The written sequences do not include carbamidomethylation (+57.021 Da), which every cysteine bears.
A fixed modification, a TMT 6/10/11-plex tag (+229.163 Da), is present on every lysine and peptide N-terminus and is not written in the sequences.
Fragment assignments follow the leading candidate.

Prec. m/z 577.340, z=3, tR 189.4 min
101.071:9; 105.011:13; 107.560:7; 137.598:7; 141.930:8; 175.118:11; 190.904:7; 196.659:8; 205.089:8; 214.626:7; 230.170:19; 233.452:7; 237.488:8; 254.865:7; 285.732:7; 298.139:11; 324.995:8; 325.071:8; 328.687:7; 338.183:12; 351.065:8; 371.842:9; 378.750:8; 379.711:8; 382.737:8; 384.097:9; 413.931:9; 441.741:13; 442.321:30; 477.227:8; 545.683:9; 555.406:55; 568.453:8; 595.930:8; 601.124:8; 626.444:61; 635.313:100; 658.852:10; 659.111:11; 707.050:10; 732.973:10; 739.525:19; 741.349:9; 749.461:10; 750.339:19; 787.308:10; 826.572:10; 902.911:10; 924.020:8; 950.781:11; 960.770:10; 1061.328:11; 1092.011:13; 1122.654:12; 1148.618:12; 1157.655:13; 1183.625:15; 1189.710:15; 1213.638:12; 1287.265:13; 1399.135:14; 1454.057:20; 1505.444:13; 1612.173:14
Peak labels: y(1) (175.12) | y(2) (338.18) | y(5) (635.31) | y(6) (750.34) | b(2) (442.32) | b(3) (555.41) | b(4) (626.44) | b(5) (739.53) | internal PAE (298.14) | Q immonium (101.07) | tag ion (230.17)
Candidate: VLLALQLDPAEYR [almost certain]
Molecular formula: C77[13C]4H133N18[15N]O22
Share of listed intensity explained: 40%
Bonds covered: 8 of 12
Observed mass: 1728.998 Da

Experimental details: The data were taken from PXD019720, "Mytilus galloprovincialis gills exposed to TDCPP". Organism: Mytilus galloprovincialis. The sample: run type: fraction series; material: gills; mixed conditions: control, solvent control (acetone) and TDCPP 10 µg/L at 7 and 28 days; extract: high pH reversed-phase peptide fraction; fraction: fraction 6. Digestion enzyme: trypsin. Note that the instrument was LTQ Orbitrap Elite.